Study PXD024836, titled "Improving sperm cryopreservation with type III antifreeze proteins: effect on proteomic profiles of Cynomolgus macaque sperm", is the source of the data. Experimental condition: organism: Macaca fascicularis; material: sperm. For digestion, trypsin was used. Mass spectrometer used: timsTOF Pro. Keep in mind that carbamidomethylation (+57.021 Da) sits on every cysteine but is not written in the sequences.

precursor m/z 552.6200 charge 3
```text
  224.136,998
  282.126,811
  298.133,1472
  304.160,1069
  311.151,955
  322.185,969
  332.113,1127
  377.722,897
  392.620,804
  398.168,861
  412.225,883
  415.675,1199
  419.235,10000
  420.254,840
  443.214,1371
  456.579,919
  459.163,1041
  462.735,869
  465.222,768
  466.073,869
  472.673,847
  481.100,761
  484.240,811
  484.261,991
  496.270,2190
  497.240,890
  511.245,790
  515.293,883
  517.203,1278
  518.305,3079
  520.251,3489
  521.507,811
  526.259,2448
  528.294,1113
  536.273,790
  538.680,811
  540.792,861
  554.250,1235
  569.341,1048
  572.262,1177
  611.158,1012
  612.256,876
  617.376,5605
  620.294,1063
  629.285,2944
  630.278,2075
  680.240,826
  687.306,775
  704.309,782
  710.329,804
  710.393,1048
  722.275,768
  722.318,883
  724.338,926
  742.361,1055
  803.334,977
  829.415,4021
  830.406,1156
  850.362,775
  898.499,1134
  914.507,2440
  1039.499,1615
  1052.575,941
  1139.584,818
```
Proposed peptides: {"KAQDEGLLS[Dehydrated]DVVPFR": "low, 55%", "KAQDEGLLSD[Dehydrated]VVPFR": "very low, 30%"}
The fragments leave the site open.
Precursor neutral mass: 1654.838 Da
Ions assigned, assuming the first:
* 322.19 = y2
* 419.24 = y3
* 443.21 = b4
* 462.74 = b9^2
* 511.25 = b10-18^2
* 518.31 = y4
* 520.25 = b10^2
* 554.25 = b5-18
* 572.26 = b5
* 612.26 = b6-17
* 617.38 = y5
* 629.29 = b6
* 742.36 = b7
* 914.51 = y8
* 1039.50 = b10